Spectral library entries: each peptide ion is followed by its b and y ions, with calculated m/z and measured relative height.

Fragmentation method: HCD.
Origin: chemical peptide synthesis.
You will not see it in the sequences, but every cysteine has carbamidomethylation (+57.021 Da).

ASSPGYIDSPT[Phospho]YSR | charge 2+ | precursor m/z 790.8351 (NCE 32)
mz=175.119 int=25.0 = y1 | mz=262.151 int=32.0 = y2 | mz=425.214 int=44.0 = y3 | mz=563.246 int=16.0 = b6 | mz=668.284 int=91.0 = y11++ | mz=703.281 int=29.0 = y5 | mz=711.800 int=16.0 = y12++ | mz=905.340 int=100.0 = y7
mz=1018.424 int=86.0 = y8 | mz=1181.487 int=19.0 = y9 | mz=1335.562 int=32.0 = y11

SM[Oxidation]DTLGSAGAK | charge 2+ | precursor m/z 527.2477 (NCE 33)
mz=147.113 int=13.0 = y1 | mz=218.150 int=7.0 = y2 | mz=235.075 int=27.0 = b2 | mz=275.171 int=19.0 = y3 | mz=346.208 int=14.0 = y4 | mz=350.102 int=12.0 = b3 | mz=433.241 int=11.0 = y5 | mz=451.149 int=9.0 = b4
mz=483.732 int=3.0 = y10++ | mz=490.262 int=62.0 = y6 | mz=603.346 int=40.0 = y7 | mz=704.394 int=36.0 = y8 | mz=819.421 int=100.0 = y9

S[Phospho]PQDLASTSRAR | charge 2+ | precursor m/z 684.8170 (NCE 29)
mz=175.119 int=3.0 = y1 | mz=431.249 int=18.0 = y8++ | mz=488.762 int=8.0 = y9++ | mz=508.144 int=1.0 = b4 | mz=552.791 int=19.0 = y10++ | mz=601.318 int=100.0 = y11++ | mz=677.369 int=2.0 = y6 | mz=748.406 int=2.0 = y7
mz=861.490 int=3.0 = y8 | mz=976.517 int=4.0 = y9

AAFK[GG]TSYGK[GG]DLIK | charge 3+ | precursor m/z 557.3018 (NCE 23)
mz=143.081 int=17.0 = b2 | mz=147.113 int=6.0 = y1 | mz=260.197 int=2.0 = y2 | mz=290.150 int=3.0 = b3 | mz=365.727 int=2.0 = y5++ | mz=373.281 int=2.0 = y3 | mz=394.237 int=5.0 = y6++ | mz=442.219 int=1.0 = b7++
mz=475.769 int=10.0 = y7++ | mz=488.308 int=3.0 = y4 | mz=519.285 int=16.0 = y8++ | mz=532.288 int=5.0 = b4 | mz=569.809 int=13.0 = y9++ | mz=591.799 int=1.0 = b9++ | mz=633.336 int=2.0 = b5 | mz=649.312 int=3.0 = b10++
mz=690.878 int=29.0 = y10++ | mz=705.854 int=3.0 = b11++ | mz=720.367 int=4.0 = b6 | mz=730.446 int=2.0 = y5 | mz=762.396 int=4.0 = b12++ | mz=764.412 int=100.0 = y11++ | mz=787.467 int=13.0 = y6 | mz=799.930 int=15.0 = y12++
mz=883.431 int=2.0 = b7 | mz=950.531 int=4.0 = y7 | mz=1037.563 int=2.0 = y8 | mz=1138.610 int=3.0 = y9

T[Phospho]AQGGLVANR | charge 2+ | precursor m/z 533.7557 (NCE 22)
mz=175.119 int=3.0 = y1 | mz=253.058 int=6.0 = b2 | mz=289.162 int=6.0 = y2 | mz=360.199 int=27.0 = y3 | mz=381.117 int=18.0 = b3 | mz=407.730 int=28.0 = y8++ | mz=438.138 int=5.0 = b4 | mz=443.249 int=6.0 = y9++
mz=459.267 int=33.0 = y4 | mz=572.352 int=15.0 = y5 | mz=608.244 int=6.0 = b6 | mz=629.373 int=23.0 = y6 | mz=686.394 int=100.0 = y7 | mz=814.453 int=19.0 = y8 | mz=885.490 int=12.0 = y9

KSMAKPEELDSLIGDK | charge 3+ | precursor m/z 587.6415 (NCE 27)
mz=147.113 int=11.9 = y1 | mz=216.134 int=3.0 = b2 | mz=262.140 int=4.5 = y2 | mz=319.161 int=19.4 = y3 | mz=386.705 int=3.0 = b7++ | mz=418.212 int=6.0 = b4 | mz=432.245 int=9.0 = y4 | mz=451.226 int=4.5 = b8++
mz=507.768 int=7.5 = b9++ | mz=545.329 int=3.0 = y5 | mz=546.307 int=9.0 = b5 | mz=565.282 int=9.0 = b10++ | mz=608.309 int=19.4 = y11++ | mz=608.798 int=13.4 = b11++ | mz=632.361 int=16.4 = y6 | mz=665.340 int=7.5 = b12++
mz=672.356 int=10.4 = y12++ | mz=707.875 int=9.0 = y13++ | mz=721.882 int=1.5 = b13++ | mz=747.388 int=19.4 = y7 | mz=773.395 int=23.9 = y14++ | mz=807.906 int=11.9 = b15++ | mz=816.911 int=100.0 = y15++ | mz=860.472 int=9.0 = y8
mz=989.515 int=6.0 = y9 | mz=1118.558 int=3.0 = y10 | mz=1215.610 int=28.4 = y11

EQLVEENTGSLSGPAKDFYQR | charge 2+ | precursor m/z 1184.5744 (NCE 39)
mz=175.119 int=26.0 = y1 | mz=258.108 int=100.0 = b2 | mz=303.178 int=10.0 = y2 | mz=371.193 int=43.0 = b3 | mz=466.241 int=15.0 = y3 | mz=470.261 int=4.0 = b4 | mz=584.791 int=3.0 = y10++ | mz=599.304 int=3.0 = b5
mz=613.309 int=92.0 = y4 | mz=728.336 int=23.0 = y5 | mz=856.431 int=8.0 = y6 | mz=927.468 int=5.0 = y7 | mz=1024.521 int=20.0 = y8 | mz=1081.542 int=32.0 = y9 | mz=1168.575 int=34.0 = y10 | mz=1281.659 int=12.0 = y11
mz=1368.691 int=9.0 = y12 | mz=1425.712 int=23.0 = y13 | mz=1526.760 int=13.0 = y14 | mz=1640.803 int=8.0 = y15 | mz=1769.845 int=5.0 = y16 | mz=1898.888 int=7.0 = y17

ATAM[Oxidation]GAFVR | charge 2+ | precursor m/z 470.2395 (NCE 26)
mz=173.092 int=33.0 = b2 | mz=175.119 int=10.0 = y1 | mz=244.129 int=5.0 = b3 | mz=274.187 int=6.0 = y2 | mz=348.679 int=28.0 = y6++ | mz=384.197 int=83.0 = y7++ | mz=391.165 int=9.0 = b4 | mz=421.256 int=18.0 = y3
mz=434.721 int=35.0 = y8++ | mz=448.186 int=2.0 = b5 | mz=492.293 int=11.0 = y4 | mz=519.223 int=2.0 = b6 | mz=549.314 int=100.0 = y5 | mz=696.350 int=60.0 = y6 | mz=767.387 int=76.0 = y7 | mz=868.435 int=3.0 = y8

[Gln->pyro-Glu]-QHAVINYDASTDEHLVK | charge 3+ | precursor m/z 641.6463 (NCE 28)
mz=147.113 int=89.0 = y1 | mz=246.181 int=33.0 = y2 | mz=249.098 int=56.0 = b2 | mz=320.135 int=53.0 = b3 | mz=405.201 int=13.0 = b7++ | mz=419.204 int=100.0 = b4 | mz=421.224 int=17.0 = y7++ | mz=462.714 int=10.0 = b8++
mz=464.740 int=31.0 = y8++ | mz=496.324 int=14.0 = y4 | mz=498.233 int=10.0 = b9++ | mz=500.259 int=22.0 = y9++ | mz=532.288 int=61.0 = b5 | mz=557.772 int=9.0 = y10++ | mz=625.367 int=15.0 = y5 | mz=639.304 int=18.0 = y11++
mz=646.331 int=100.0 = b6 | mz=696.326 int=26.0 = y12++ | mz=740.394 int=29.0 = y6 | mz=752.868 int=35.0 = y13++ | mz=809.394 int=27.0 = b7 | mz=837.920 int=14.0 = y15++ | mz=841.441 int=59.0 = y7 | mz=924.421 int=37.0 = b8
mz=928.473 int=82.0 = y8 | mz=999.511 int=41.0 = y9 | mz=1114.537 int=19.0 = y10

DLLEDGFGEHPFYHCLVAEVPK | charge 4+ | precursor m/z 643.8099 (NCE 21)
mz=229.118 int=48.5 = b2 | mz=244.166 int=1.5 = y2 | mz=342.202 int=14.7 = b3 | mz=471.245 int=4.4 = b4 | mz=594.959 int=2.9 = y15+++ | mz=662.989 int=10.3 = y17+++ | mz=701.332 int=30.9 = y18+++ | mz=730.374 int=1.5 = y12++
mz=744.346 int=73.5 = y19+++ | mz=782.040 int=100.0 = y20+++ | mz=1051.494 int=1.5 = y18++

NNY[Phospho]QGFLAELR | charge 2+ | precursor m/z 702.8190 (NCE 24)
mz=175.119 int=15.0 = y1 | mz=229.093 int=45.0 = b2 | mz=288.203 int=34.0 = y2 | mz=417.246 int=42.0 = y3 | mz=472.123 int=50.0 = b3 | mz=488.283 int=71.0 = y4 | mz=588.776 int=7.0 = y9++ | mz=600.181 int=30.0 = b4
mz=601.367 int=68.0 = y5 | mz=645.798 int=31.0 = y10++ | mz=657.203 int=8.0 = b5 | mz=748.435 int=23.0 = y6 | mz=804.271 int=12.0 = b6 | mz=805.457 int=100.0 = y7 | mz=917.355 int=9.0 = b7 | mz=933.515 int=72.0 = y8
mz=988.392 int=6.0 = b8 | mz=1117.435 int=6.0 = b9 | mz=1176.545 int=54.0 = y9 | mz=1230.519 int=4.0 = b10

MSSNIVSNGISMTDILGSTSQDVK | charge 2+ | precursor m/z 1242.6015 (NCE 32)
mz=147.113 int=8.0 = y1 | mz=219.080 int=16.0 = b2 | mz=246.181 int=18.0 = y2 | mz=361.208 int=14.0 = y3 | mz=420.155 int=43.0 = b4 | mz=489.267 int=7.0 = y4 | mz=533.239 int=61.0 = b5 | mz=576.299 int=25.0 = y5
mz=632.307 int=28.0 = b6 | mz=677.346 int=33.0 = y6 | mz=719.339 int=5.0 = b7 | mz=764.378 int=22.0 = y7 | mz=821.400 int=100.0 = y8 | mz=833.382 int=3.0 = b8 | mz=890.404 int=13.0 = b9 | mz=934.484 int=58.0 = y9
mz=1003.488 int=5.0 = b10 | mz=1047.568 int=31.0 = y10 | mz=1162.595 int=23.0 = y11 | mz=1263.643 int=40.0 = y12 | mz=1394.683 int=22.0 = y13 | mz=1481.715 int=85.0 = y14 | mz=1594.799 int=9.0 = y15 | mz=1651.821 int=28.0 = y16
mz=1765.864 int=18.0 = y17 | mz=1852.896 int=38.0 = y18 | mz=1951.964 int=17.0 = y19

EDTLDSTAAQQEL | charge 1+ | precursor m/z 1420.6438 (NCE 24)
mz=389.203 int=12.0 = y3 | mz=517.262 int=40.0 = y4 | mz=574.235 int=18.0 = b5 | mz=588.299 int=28.0 = y5 | mz=659.336 int=37.0 = y6 | mz=661.268 int=8.0 = b6 | mz=760.384 int=24.0 = y7 | mz=762.315 int=15.0 = b7
mz=833.352 int=57.0 = b8 | mz=847.416 int=18.0 = y8 | mz=904.389 int=72.0 = b9 | mz=962.443 int=23.0 = y9 | mz=1032.448 int=98.0 = b10 | mz=1075.527 int=9.0 = y10 | mz=1160.507 int=89.0 = b11 | mz=1289.549 int=100.0 = b12